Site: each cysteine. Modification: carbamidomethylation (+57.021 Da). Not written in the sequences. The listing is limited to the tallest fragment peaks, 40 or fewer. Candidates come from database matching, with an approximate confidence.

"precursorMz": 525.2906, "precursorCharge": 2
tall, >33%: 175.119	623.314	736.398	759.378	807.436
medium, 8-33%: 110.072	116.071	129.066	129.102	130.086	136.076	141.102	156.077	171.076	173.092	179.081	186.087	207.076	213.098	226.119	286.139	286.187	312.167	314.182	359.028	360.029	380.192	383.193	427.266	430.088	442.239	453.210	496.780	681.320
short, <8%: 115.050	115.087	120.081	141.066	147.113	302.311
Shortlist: {"K(gg)ALVAYDR": "confident, 99%"}
Molecular formula: C46H76N14O14
Calculated mass: 1048.5665 Da
Precursor mass error: +0.1 ppm
Intensity explained: 42%
Backbone bonds with an ion: 5 of 7
From protein: 40s ribosomal protein s16 (A0A0F7SWQ1)
Protein positions: 105-112
Observed mass: 1048.567 Da
Stretches of unproven order: V4-A5, Y6-D7
Ions assigned: 175.119 (y1), 453.210 (y3), 623.314 (y5), 736.398 (y6), 807.436 (y7), 314.182 (b2), 427.266 (b3), 286.187 (a2), 136.076 (Imm-Y)

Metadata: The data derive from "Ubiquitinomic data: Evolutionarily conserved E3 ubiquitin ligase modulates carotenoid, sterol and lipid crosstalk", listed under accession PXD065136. In terms of species, the sample is from Phaffia rhodozyma. Sample conditions: strain: CBS 6938; material: cells; time: 12 h culture; extract: K-ε-GG ubiquitin remnant peptide enrichment. Proteins were digested with trypsin. Spectra were recorded on Q Exactive HF-X using HCD fragmentation.